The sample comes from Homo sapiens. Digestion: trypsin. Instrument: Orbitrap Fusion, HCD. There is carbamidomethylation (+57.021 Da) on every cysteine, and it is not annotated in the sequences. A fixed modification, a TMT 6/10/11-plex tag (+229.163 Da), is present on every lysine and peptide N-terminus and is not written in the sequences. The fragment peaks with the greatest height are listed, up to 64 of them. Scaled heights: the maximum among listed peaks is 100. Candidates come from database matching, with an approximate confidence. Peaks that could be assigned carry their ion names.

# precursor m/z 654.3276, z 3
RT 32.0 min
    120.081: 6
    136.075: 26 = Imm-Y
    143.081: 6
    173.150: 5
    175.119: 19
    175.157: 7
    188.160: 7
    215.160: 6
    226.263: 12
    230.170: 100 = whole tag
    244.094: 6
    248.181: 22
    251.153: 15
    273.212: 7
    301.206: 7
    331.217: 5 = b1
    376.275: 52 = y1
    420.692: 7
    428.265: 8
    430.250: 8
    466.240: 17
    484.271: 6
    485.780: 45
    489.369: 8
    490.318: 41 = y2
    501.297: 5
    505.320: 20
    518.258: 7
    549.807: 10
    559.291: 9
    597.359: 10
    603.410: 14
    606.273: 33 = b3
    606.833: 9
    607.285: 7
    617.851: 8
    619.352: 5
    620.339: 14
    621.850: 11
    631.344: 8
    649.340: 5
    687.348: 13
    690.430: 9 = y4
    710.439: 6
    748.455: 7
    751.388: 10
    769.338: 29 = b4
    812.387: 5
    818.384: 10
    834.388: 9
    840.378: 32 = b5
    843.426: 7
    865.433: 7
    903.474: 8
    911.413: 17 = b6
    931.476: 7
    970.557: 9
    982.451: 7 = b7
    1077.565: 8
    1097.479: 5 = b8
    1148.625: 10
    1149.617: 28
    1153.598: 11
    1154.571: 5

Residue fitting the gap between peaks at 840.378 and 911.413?
Here the gap is 71.035, a match for alanine (A) with its residue mass of 71.037.

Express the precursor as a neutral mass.
By the relation M = (m/z − 1.00728) × 3, M is 1959.961 Da.

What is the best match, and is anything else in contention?
1. TCDYAAADSSSLNK | 99%

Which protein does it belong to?
Zinc finger protein 64 (ZFP64, Q9NTW7), residues 207 to 220.